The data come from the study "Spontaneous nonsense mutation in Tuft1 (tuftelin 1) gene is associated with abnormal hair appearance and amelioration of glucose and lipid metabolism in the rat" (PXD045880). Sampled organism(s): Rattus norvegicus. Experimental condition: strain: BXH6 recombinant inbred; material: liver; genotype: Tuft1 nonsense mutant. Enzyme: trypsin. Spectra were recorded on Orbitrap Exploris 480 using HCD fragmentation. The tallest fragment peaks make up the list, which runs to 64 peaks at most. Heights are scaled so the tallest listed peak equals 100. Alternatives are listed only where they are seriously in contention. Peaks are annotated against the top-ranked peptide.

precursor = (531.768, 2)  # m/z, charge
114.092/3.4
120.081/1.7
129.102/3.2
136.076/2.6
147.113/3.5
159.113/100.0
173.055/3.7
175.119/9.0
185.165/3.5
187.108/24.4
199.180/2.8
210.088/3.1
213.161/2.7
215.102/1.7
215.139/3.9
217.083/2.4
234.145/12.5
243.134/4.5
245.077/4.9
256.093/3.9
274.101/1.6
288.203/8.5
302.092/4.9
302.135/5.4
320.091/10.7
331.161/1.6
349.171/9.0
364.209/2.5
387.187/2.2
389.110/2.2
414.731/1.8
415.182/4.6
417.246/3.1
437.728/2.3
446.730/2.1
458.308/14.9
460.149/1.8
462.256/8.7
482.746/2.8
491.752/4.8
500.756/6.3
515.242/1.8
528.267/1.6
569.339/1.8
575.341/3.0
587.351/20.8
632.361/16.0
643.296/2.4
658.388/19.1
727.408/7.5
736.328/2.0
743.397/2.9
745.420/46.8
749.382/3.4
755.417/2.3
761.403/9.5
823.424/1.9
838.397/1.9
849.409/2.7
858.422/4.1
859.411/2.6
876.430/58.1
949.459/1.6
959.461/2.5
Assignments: 147.113: y1, 234.145: y2, 349.171: y3, 462.256: y4, 575.341: y5, 632.361: y6, 761.403: y7, 876.430: y8, 187.108: b2, 302.135: b3, 129.102: y1-H2O, 331.161: y3-H2O, 743.397: y7-H2O, 858.422: y8-H2O, 859.411: y8-NH3, 159.113: a2, 215.102: internal VD, 217.083: internal DE-CO, 245.077: internal DE, 415.182: internal DEGL
Peptide matches: {"SVDEGLLDSK": "99%"}
Modified residues: none | Backbone bonds with an ion: 8 of 9 | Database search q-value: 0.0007 | Protein match: Guanidino acid hydrolase, mitochondrial (Agmat, Q0D2L3) | Position in protein: 209-218 | Protein's organism: Rattus norvegicus | Precursor neutral mass: 1061.521 Da | Residues the ladder does not order: S1-V2